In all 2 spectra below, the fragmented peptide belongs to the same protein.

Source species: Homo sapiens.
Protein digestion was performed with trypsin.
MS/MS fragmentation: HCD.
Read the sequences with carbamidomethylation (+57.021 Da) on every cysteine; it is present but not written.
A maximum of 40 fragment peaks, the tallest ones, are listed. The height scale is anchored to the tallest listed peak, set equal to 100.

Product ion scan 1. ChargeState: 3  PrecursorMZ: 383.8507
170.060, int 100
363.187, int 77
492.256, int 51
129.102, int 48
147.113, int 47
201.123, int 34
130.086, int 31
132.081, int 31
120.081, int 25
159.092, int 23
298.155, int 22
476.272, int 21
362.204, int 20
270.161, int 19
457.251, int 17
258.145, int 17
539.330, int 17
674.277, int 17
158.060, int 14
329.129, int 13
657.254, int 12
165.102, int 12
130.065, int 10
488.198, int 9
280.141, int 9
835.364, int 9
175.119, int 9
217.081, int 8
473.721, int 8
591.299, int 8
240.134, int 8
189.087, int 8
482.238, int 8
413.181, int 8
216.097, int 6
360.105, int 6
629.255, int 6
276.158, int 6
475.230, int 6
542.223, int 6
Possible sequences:
- WKDEDISQ[Deamidated]K (99%)
Explained peaks:
ion	m/z
y1	147.11
y2	276.16
y3	363.19
y4	476.27
y5	591.30
y7	835.36
y8 2+	482.24
b5	674.28
y1-H2O	129.10
y1-NH3	130.09
y2-H2O	258.15
y8-NH3 2+	473.72
b2-NH3	298.16
b3-NH3	413.18
b4-NH3	542.22
b5-NH3	657.25
b5-NH3 2+	329.13
internal DED	360.11
internal KDED	488.20
imm(W)	159.09

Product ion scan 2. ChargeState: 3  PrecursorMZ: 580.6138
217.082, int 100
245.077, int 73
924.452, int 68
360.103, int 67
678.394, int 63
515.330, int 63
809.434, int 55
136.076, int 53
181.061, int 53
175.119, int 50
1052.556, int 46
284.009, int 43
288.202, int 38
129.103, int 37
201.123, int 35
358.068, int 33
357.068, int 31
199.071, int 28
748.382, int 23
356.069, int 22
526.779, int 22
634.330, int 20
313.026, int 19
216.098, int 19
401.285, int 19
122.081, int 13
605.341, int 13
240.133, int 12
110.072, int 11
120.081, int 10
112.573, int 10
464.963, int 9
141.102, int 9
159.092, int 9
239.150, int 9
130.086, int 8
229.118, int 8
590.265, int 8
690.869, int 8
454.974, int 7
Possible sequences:
- DEDISQKDMYNIIR (99%)
Explained peaks:
ion	m/z
y1	175.12
y2	288.20
y3	401.29
y4	515.33
y5	678.39
y6	809.43
y7	924.45
y8	1052.56
y8 2+	526.78
y10 2+	634.33
y11 2+	690.87
y12 2+	748.38
b2	245.08
b3	360.10
a2	217.08
internal IS	201.12
internal SQ	216.10
internal DI	229.12
imm(Y)	136.08

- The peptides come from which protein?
  Holocytochrome c-type synthase (HCCS, P53701).

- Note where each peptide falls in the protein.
  WKDEDISQK (137-145), DEDISQKDMYNIIR (139-152).

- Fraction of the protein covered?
  16 of 268 residues covered (6%).